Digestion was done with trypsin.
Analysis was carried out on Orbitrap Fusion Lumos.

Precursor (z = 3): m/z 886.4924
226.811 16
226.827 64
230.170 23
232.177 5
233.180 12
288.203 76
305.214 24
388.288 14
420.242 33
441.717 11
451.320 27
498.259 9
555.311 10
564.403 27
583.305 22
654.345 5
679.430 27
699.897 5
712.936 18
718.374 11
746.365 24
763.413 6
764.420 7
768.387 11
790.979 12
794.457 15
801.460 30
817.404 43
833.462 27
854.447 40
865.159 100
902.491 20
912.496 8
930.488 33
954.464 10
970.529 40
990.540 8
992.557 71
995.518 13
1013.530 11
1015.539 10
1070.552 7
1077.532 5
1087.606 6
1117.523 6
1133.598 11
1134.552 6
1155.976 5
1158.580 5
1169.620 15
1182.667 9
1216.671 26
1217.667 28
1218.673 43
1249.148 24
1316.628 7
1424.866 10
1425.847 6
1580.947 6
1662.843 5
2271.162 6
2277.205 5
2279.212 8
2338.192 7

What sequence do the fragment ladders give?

With a charge of 3+, the precursor at m/z 886.4924 amounts to 2656.455 Da as a neutral molecule.

With water plus a proton (19.018) as the starting point, the y ladder from the C-terminus reads:
y1 451.320: +432.302 = K(+304.21)
y2 564.403: +113.083 = L/I
y3 679.430: +115.027 = D
y4 794.457: +115.027 = D
y6 992.557: +198.100 = a gap that fits P + T (order open)
y7 1424.866: +432.309 = K(+304.21)
y9 1580.947: +156.081 = a gap that fits G + V (order open)
Subtract the last y ion from the whole peptide (MH+): 1076.52 = a gap, not read here

b-ion series, N-terminus onward, starting at 1.007 (a proton):
b1 420.242: +419.235 = D with the terminal +304.21
b2 583.305: +163.063 = Y
b3 746.365: +163.060 = Y
b4 817.404: +71.039 = A
b5 930.488: +113.084 = L/I
b6 1077.532: +147.044 = M(+15.99)
b7 1134.552: +57.020 = G

b 1134.552 plus y 1424.866 differs from the neutral mass plus two protons by 99.05 = V

These singly charged ions give only part of the sequence: [+304.2071]-DYYALM[+15.9949]GVK[+304.2071](198.100 Da)DDLK[+304.2071]. L is written for L/I.

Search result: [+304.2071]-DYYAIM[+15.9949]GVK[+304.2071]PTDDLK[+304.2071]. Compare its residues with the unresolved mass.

198.100 Da is PT, whose residues add up to 198.100.
The whole peptide comes to 2656.460 Da, against 2656.455 measured.

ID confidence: high
Peak annotations: intact tag 305.214, b1 420.242, y1 451.320, a2 555.311, y2 564.403, b2 583.305, y3 679.430, y7²⁺ 712.936, a3 718.374, b3 746.365, y9²⁺ 790.979, y4 794.457, b4 817.404, b9²⁺ 833.462, precursor-CH4SO³⁺ 865.159, a5 902.491, b5 930.488, y6 992.557, b6-CH4SO 1013.530, b7-CH4SO 1070.552, b6 1077.532, b7 1134.552, b8-CH4SO 1169.620, y7 1424.866, y9 1580.947
Probable second peptide in the scan: [+304.2071]-YDANNIYLAAQYTQTYNATR, 3+, precursor 886.77. Ions: b3 654.345, b4 768.387, y8 954.464, y9 1117.523, b7 1158.580, y11 1316.628